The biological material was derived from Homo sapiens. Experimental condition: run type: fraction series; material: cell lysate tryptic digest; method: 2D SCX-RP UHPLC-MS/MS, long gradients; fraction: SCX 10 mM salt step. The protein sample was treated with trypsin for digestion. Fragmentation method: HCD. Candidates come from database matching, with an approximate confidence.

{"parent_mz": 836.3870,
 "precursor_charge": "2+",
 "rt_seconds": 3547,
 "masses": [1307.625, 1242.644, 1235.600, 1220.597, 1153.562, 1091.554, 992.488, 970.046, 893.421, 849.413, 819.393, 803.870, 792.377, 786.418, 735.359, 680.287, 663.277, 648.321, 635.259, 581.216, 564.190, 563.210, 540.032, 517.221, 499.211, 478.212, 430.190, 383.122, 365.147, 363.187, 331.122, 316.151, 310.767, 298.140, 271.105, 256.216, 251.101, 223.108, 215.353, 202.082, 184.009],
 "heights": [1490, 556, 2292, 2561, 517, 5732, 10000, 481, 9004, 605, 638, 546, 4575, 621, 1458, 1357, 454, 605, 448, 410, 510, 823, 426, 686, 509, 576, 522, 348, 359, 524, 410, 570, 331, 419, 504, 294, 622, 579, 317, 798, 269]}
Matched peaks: 363.187 [y3], 478.212 [y4], 648.321 [y6], 735.359 [y7], 792.377 [y8], 893.421 [y9], 992.488 [y10], 1091.554 [y11], 1220.597 [y12], 1307.625 [y13], 251.101 [b2], 365.147 [b3], 581.216 [b5], 680.287 [b6], 563.210 [b5-H2O], 564.190 [b5-NH3], 223.108 [a2], 202.082 [internal SN], 298.140 [internal SEV-H2O], 316.151 [internal SEV], 331.122 [internal NSE], 430.190 [internal NSEV]
Leading candidate: YSNSEVVTGSGLDSQ(+0.98)K
P(correct): 99%
Bonds covered: 11 of 15
Protein's organism: Homo sapiens
Observed mass: 1670.759 Da